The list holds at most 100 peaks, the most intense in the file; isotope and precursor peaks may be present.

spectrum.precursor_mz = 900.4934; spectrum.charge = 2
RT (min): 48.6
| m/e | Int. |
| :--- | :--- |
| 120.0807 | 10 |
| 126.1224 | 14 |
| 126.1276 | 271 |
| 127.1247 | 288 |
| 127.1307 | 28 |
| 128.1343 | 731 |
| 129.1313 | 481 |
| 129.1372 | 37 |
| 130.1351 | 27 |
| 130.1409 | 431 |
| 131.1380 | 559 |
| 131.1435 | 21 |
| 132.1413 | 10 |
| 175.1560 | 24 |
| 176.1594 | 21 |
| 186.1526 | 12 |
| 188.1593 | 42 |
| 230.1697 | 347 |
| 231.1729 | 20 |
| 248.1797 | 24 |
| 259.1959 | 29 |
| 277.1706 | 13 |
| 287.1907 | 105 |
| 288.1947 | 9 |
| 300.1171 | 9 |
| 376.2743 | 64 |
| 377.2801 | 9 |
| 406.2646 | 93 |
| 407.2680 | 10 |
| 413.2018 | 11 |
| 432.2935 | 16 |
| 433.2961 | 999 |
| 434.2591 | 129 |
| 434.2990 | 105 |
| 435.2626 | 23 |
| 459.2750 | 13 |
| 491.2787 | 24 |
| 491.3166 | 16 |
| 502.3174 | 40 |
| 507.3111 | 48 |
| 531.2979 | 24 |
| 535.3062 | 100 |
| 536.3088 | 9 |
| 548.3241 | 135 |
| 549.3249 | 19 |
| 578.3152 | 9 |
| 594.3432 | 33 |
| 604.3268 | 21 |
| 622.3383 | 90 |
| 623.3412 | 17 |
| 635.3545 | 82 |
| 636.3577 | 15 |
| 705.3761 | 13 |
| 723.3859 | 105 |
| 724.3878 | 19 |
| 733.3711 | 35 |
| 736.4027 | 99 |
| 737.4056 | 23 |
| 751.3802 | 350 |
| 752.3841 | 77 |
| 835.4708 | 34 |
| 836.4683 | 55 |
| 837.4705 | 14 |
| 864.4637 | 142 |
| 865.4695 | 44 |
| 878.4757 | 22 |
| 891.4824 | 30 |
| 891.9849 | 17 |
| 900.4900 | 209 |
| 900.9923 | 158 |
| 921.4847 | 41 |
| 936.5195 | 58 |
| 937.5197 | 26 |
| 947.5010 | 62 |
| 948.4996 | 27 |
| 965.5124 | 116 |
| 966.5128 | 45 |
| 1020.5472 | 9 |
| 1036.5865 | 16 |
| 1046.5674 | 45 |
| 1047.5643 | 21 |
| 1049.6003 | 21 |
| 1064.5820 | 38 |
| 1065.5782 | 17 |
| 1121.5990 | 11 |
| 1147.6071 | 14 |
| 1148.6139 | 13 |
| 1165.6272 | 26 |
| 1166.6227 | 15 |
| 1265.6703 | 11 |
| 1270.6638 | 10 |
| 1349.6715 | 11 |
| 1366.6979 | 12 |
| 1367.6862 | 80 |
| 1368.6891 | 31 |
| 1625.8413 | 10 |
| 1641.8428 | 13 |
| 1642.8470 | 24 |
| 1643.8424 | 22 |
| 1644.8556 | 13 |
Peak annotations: 376.2743 [y1], 433.2961 [y2], 548.3241 [y3], 635.3545 [y4], 736.4027 [y5], 835.4708 [y6], 936.5195 [y7], 1049.6003 [y8], 1265.6703 [y10], 287.1907 [b1], 434.2591 [b2], 535.3062 [b3], 622.3383 [b4], 751.3802 [b5], 864.4637 [b6], 965.5124 [b7], 1064.5820 [b8], 1165.6272 [b9], 1367.6862 [b11], 531.2979 [y3-NH3], 604.3268 [b4-H2O], 733.3711 [b5-H2O], 947.5010 [b7-H2O], 1046.5674 [b8-H2O], 1147.6071 [b9-H2O], 1349.6715 [b11-H2O], 259.1959 [a1], 406.2646 [a2], 507.3111 [a3], 594.3432 [a4], 723.3859 [a5], 836.4683 [a6], 937.5197 [a7], 1036.5865 [a8], 891.4824 [parent-H2O++], 900.4900 [parent++], 120.0807 [immonium F], 230.1697 [intact tag], 126.1224 [reporter], 126.1276 [reporter], 127.1247 [reporter], 127.1307 [reporter], 128.1343 [reporter], 129.1313 [reporter], 129.1372 [reporter], 130.1351 [reporter], 130.1409 [reporter], 131.1380 [reporter], 131.1435 [reporter], 132.1413 [reporter iso1], 231.1729 [intact tag iso1], 288.1947 [b1 iso1], 377.2801 [y1 iso1], 407.2680 [a2 iso1], 434.2990 [y2 iso1], 435.2626 [b2 iso1], 536.3088 [b3 iso1], 549.3249 [y3 iso1], 623.3412 [b4 iso1], 636.3577 [y4 iso1], 724.3878 [a5 iso1], 737.4056 [y5 iso1], 752.3841 [b5 iso1], 837.4705 [a6 iso1], 865.4695 [b6 iso1], 891.9849 [parent-H2O++ iso1], 900.9923 [parent++ iso1], 948.4996 [b7-H2O iso1], 966.5128 [b7 iso1], 1047.5643 [b8-H2O iso1], 1065.5782 [b8 iso1], 1148.6139 [b9-H2O iso1], 1166.6227 [b9 iso1], 1368.6891 [b11 iso1]
Candidate peptides:
1. [TMT6plex]-GFTSEITVTSN[Deamidated]GK[TMT6plex] 0.99
Modified residues: a TMT 6/10/11-plex tag on the N-terminus, deamidation on N11 and a TMT 6/10/11-plex tag on K13; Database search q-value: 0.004; Measured neutral mass: 1798.972 Da; Order taken from the database: none

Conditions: The protease here was trypsin.